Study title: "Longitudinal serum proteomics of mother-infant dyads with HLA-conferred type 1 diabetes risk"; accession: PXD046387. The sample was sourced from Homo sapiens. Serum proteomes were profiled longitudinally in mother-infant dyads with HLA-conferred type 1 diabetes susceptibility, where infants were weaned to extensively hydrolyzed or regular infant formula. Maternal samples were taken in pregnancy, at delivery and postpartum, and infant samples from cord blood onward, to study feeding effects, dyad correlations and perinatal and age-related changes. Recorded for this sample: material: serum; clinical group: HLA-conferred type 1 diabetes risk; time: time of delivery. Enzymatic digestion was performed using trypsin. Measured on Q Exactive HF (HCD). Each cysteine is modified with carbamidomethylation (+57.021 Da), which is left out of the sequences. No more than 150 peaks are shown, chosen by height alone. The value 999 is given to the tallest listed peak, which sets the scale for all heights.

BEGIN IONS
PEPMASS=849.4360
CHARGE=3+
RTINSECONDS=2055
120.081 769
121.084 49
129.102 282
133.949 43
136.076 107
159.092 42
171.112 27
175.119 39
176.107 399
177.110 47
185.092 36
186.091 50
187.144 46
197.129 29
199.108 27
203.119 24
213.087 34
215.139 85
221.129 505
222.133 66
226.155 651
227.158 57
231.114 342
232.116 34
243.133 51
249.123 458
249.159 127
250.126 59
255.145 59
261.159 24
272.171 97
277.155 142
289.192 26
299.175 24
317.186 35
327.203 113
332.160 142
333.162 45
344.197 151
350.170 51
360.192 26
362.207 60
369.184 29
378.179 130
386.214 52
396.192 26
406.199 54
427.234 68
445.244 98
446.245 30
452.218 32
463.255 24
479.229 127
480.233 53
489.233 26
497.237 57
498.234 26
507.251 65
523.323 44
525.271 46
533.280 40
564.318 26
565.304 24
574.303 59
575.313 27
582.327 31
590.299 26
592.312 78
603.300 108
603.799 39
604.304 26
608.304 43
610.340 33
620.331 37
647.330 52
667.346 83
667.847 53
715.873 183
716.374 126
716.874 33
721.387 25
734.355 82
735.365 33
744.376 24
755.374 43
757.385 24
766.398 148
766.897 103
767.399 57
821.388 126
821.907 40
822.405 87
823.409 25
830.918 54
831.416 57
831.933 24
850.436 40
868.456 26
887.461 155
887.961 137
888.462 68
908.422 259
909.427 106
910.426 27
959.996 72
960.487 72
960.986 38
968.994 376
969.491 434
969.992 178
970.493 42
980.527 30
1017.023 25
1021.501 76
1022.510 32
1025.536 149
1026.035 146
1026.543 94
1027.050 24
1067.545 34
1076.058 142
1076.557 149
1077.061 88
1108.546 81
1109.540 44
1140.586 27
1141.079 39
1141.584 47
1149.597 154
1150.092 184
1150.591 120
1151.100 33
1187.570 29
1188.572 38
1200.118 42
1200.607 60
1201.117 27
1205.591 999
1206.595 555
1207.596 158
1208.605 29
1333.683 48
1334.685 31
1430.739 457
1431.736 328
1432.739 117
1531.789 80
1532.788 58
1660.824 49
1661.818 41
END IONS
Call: FTFTLYLETPKPSISSSNFNPR - high
Intensity explained: 87%
Cleavages seen: 21 of 21
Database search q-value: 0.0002
Annotated peaks:
120.081	immonium F
121.084	immonium F 13C
136.076	immonium Y
171.112	int. TP-CO
175.119	y1
185.092	int. PS
187.144	int. TL-CO
197.129	int. TL-H2O
199.108	int. TP
215.139	int. TL
221.129	a2
222.133	a2 13C
226.155	int. PK
227.158	int. PK 13C
231.114	b2-H2O
232.116	b2-H2O 13C
243.133	int. LE
249.123	b2
249.159	int. LY-CO
250.126	b2 13C
255.145	y2-NH3
272.171	y2
277.155	int. LY
327.203	int. TPK
332.160	int. TFT-H2O
333.162	int. TFT-H2O 13C
344.197	int. FTL-H2O
350.170	int. TFT
362.207	int. FTL
369.184	y3-NH3
378.179	b3-H2O
386.214	y3
396.192	b3
406.199	int. YLE
463.255	int. TFTL
479.229	b4-H2O
480.233	b4-H2O 13C
497.237	b4
523.323	int. PKPSI
525.271	int. FTLY
533.280	y4
592.312	b5-H2O
603.300	y11(2+)
603.799	y11(2+) 13C
604.304	y11(2+) 13C2
647.330	y5
667.346	y12(2+)
667.847	y12(2+) 13C
715.873	y13(2+)
716.374	y13(2+) 13C
716.874	y13(2+) 13C2
734.355	y6
735.365	y6 13C
755.374	b6-H2O
757.385	y14-H2O(2+)
766.398	y14(2+)
766.897	y14(2+) 13C
767.399	y14(2+) 13C2
821.388	y7
821.907	y15-H2O(2+)
822.405	y15-NH3(2+)
830.918	y15(2+)
831.416	y15(2+) 13C
868.456	b7-H2O
887.461	y16(2+)
887.961	y16(2+) 13C
888.462	y16(2+) 13C2
908.422	y8
909.427	y8 13C
910.426	y8 13C2
959.996	y17-H2O(2+)
968.994	y17(2+)
969.491	y17(2+) 13C
969.992	y17(2+) 13C2
970.493	y17(2+) 13C3
1017.023	y18-NH3(2+)
1021.501	y9
1022.510	y9 13C
1025.536	y18(2+)
1026.035	y18(2+) 13C
1026.543	y18(2+) 13C2
1027.050	y18(2+) 13C3
1067.545	y19-NH3(2+)
1076.058	y19(2+)
1076.557	y19(2+) 13C
1077.061	y19(2+) 13C2
1108.546	y10
1109.540	y10 13C
1140.586	y20-H2O(2+)
1141.079	y20-H2O(2+) 13C
1141.584	y20-H2O(2+) 13C2
1149.597	y20(2+)
1150.092	y20(2+) 13C
1150.591	y20(2+) 13C2
1151.100	y20(2+) 13C3
1187.570	y11-H2O
1188.572	y11-NH3
1200.118	y21(2+)
1205.591	y11
1206.595	y11 13C
1207.596	y11 13C2
1208.605	y11 13C3
1333.683	y12
1334.685	y12 13C
1430.739	y13
1431.736	y13 13C
1432.739	y13 13C2
1531.789	y14
1532.788	y14 13C
1660.824	y15
1661.818	y15 13C